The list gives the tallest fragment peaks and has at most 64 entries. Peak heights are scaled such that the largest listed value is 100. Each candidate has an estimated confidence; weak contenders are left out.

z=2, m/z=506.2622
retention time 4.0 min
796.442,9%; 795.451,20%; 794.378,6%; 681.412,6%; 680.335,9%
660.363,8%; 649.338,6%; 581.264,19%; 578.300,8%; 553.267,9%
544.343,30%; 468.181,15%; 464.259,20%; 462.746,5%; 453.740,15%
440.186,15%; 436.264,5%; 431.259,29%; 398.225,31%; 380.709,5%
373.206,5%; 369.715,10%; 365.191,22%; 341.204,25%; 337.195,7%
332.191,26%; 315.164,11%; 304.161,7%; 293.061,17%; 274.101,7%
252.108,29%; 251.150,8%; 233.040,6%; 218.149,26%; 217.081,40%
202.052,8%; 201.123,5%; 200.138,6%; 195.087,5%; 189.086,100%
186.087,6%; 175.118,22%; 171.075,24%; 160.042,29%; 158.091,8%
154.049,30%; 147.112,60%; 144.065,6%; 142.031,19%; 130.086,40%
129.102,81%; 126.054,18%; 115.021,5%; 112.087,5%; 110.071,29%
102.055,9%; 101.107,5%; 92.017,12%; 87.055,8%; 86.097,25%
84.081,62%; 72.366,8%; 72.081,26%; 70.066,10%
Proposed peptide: SEGGHLVNAK [99%]
Modifications: none | Chemical formula: C42H70N14O15 | Theoretical neutral mass: 1010.5145 Da | Mass error: -4.6 ppm | Intensity explained: 76% | Organism: Nitrospira moscoviensis | Observed mass: 1010.510 Da | Residues the ladder does not order: none
Peak annotations:
m/z 147.11: y1+
m/z 218.15: y2+
m/z 332.19: y3+
m/z 431.26: y4+
m/z 544.34: y5+
m/z 341.20: y6++
m/z 369.72: y7++
m/z 795.45: y8+
m/z 398.23: y8++
m/z 462.75: y9++
m/z 217.08: b2+
m/z 274.10: b3+
m/z 468.18: b5+
m/z 581.26: b6+
m/z 680.34: b7+
m/z 794.38: b8+
m/z 129.10: y1-H2O+
m/z 130.09: y1-NH3+
m/z 200.14: y2-H2O+
m/z 201.12: y2-NH3+
m/z 315.16: y3-NH3+
m/z 453.74: y9-H2O++
m/z 189.09: a2+
m/z 440.19: a5+
m/z 553.27: a6+
m/z 158.09: int NA-CO
m/z 186.09: int NA
m/z 195.09: int GH
m/z 251.15: int HL
m/z 252.11: int GGH
m/z 365.19: int GGHL
m/z 464.26: int HLVN
m/z 72.08: imm V
m/z 84.08: imm K-NH3
m/z 86.10: imm L/I
m/z 87.06: imm N
m/z 101.11: imm K
m/z 102.06: imm E
m/z 110.07: imm H

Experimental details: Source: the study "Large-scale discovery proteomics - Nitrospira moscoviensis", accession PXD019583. The sample was sourced from Nitrospira moscoviensis. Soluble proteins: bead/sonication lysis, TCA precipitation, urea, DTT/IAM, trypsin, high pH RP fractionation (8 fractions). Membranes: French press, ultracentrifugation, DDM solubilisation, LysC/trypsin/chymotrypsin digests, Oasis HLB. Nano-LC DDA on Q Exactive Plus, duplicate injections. Recorded for this sample: run type: fraction series; strain: M-1; genome: NZ_CP011801.1; material: cells; medium: NOB mineral salts medium with nitrite; setting: membrane bioreactor, steady state; extract: soluble protein fraction, high pH reversed-phase fractionated; fraction: high pH fraction 1. Protease for the digest: trypsin.